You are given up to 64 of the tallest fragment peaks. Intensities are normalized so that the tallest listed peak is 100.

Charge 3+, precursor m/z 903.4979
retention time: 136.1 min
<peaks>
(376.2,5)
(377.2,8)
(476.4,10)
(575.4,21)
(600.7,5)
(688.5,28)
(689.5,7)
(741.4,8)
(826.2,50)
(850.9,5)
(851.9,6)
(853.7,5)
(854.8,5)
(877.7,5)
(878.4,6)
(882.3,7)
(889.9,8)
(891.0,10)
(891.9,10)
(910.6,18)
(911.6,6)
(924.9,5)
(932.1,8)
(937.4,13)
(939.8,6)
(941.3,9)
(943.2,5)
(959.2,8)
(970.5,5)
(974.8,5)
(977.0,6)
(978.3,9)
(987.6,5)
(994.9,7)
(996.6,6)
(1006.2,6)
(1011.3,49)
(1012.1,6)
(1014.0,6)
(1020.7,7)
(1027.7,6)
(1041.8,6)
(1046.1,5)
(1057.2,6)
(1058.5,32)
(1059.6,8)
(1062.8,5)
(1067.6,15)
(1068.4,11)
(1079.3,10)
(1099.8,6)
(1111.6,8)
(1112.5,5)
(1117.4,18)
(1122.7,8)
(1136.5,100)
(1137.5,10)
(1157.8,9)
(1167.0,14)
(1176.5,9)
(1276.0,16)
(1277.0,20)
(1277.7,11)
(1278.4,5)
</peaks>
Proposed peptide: (tmt)-FVVLPTGDVWSRPDGSYLNK(tmt)
Certainty: 0.99
Modified residues: a TMT 6/10/11-plex tag on the N-terminus and a TMT 6/10/11-plex tag on K20
Calculated monoisotopic mass: 2707.4739 Da
Precursor error: -0.8 ppm
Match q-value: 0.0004
Protein match: Fibroblast growth factor receptor-like 1 (FGFRL1, Q8N441)
Location: 303-322
Order not shown by the fragments: P5-D8, V9-R12, P13-D14, S16-N19
Identified fragments:
- 376.2: y1
- 377.2: b1
- 476.4: b2
- 575.4: b3
- 688.5: b4
- 689.5: b4 iso1
- 826.2: y12 2+
- 853.7: y5
- 891.0: b14-H2O 2+
- 910.6: y6
- 911.6: y6 iso1
- 1011.3: y16 2+
- 1058.5: b8
- 1059.6: b8 iso1
- 1067.6: y17 2+
- 1117.4: y18 2+
- 1122.7: y8
- 1157.8: b9 or y19-H2O 2+
- 1167.0: y19 2+ or b19 2+

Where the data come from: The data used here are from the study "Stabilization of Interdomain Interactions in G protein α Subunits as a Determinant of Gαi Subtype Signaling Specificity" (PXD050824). Sampled organism(s): Homo sapiens. Digestion: trypsin. MS instrument: Orbitrap Fusion | fragmentation: CID. The fragment scans are low resolution (about ±0.5 m/z).